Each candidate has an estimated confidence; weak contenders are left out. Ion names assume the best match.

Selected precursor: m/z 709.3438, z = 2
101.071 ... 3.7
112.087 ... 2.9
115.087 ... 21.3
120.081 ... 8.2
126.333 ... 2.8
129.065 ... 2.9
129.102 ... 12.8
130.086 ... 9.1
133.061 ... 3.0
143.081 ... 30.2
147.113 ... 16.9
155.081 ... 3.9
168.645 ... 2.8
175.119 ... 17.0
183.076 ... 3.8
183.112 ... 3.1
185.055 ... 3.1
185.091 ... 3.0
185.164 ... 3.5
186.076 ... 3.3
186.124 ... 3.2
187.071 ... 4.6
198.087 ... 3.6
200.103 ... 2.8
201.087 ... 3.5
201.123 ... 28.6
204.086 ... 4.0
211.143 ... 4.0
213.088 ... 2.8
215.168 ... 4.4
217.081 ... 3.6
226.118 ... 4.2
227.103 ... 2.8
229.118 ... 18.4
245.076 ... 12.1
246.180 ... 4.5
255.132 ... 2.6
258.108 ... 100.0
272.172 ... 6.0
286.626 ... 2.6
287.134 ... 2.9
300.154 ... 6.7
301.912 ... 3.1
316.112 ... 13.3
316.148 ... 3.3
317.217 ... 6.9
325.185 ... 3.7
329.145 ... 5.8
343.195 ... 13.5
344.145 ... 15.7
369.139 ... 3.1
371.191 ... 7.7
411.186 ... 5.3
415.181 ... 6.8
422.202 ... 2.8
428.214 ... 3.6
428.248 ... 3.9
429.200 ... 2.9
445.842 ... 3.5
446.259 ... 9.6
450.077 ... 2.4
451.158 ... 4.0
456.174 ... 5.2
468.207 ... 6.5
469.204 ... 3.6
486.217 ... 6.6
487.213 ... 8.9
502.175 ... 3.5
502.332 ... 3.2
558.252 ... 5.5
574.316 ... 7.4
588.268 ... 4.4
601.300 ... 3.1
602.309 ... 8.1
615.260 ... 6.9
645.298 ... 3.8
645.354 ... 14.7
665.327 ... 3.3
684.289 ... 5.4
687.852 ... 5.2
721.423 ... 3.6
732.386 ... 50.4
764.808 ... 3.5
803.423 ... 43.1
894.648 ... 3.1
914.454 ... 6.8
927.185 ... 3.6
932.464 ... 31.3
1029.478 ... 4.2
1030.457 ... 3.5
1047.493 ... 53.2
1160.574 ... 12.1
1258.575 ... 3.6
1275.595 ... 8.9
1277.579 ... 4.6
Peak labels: -
Best match: no confident match
Neutral mass: 1416.673 Da

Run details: Proteolysis: trypsin. Acquisition instrument: Q Exactive HF.